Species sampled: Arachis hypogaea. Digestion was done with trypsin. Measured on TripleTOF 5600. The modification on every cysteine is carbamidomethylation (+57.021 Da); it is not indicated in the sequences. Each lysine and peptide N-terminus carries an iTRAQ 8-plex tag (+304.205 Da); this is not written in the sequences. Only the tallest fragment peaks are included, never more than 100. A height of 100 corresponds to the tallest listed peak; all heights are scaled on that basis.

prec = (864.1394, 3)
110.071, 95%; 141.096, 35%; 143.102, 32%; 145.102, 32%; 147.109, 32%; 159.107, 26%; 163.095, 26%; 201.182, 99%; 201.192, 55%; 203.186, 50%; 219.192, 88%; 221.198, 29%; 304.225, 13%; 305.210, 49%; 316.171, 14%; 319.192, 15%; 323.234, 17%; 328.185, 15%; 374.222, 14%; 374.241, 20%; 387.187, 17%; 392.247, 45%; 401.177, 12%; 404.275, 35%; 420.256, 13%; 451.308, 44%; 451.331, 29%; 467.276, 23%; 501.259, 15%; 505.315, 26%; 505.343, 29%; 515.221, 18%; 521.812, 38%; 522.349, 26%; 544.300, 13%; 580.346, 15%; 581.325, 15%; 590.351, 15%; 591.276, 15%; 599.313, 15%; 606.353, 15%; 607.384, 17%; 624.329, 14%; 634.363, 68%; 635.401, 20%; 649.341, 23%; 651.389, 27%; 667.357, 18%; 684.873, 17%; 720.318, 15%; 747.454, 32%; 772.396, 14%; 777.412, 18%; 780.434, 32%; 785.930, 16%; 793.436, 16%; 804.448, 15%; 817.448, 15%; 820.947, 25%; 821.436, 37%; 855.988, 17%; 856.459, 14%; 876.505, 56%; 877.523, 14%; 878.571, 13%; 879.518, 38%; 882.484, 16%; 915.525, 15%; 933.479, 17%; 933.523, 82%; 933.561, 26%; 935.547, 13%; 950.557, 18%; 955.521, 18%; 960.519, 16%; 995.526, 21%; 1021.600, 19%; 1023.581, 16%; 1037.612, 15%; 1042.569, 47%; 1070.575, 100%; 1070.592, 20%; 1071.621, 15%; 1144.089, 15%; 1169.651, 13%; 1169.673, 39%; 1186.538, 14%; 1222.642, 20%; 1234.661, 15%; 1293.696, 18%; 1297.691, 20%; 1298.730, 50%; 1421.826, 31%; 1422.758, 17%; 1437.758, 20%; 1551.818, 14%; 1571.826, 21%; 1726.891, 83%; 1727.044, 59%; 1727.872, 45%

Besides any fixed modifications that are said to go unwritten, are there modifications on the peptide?
None.

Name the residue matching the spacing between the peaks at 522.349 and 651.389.
Peak-to-peak difference 129.040; matches glutamate (E), residue mass 129.043.

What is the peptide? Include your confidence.
1. SLELEGHVQASNAAVEEAK | secure, 99%

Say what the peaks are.
y2 = 522.349; y3 = 651.389; y4 = 780.434; y5 = 879.518; y6 = 950.557; y7 = 1021.600; y9 = 1222.642; y10 = 1293.696; b1 = 392.247; b3 = 634.363; b4 = 747.454; b5 = 876.505; b6 = 933.523; b7 = 1070.575; b8 = 1169.651; b9 = 1297.691; b10^2 = 684.873; b14^2 = 856.459; b6-18 = 915.525; b11-18 = 1437.758; b12-18 = 1551.818; internal-QASN = 401.177; immonium H = 110.071; whole tag = 305.210

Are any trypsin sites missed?
Missed sites: 0.

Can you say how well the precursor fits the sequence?
That is an error of +4.0 ppm, since the calculated m/z is 864.1359.

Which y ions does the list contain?
y2, y3, y4, y5, y6, y7, y9 and y10.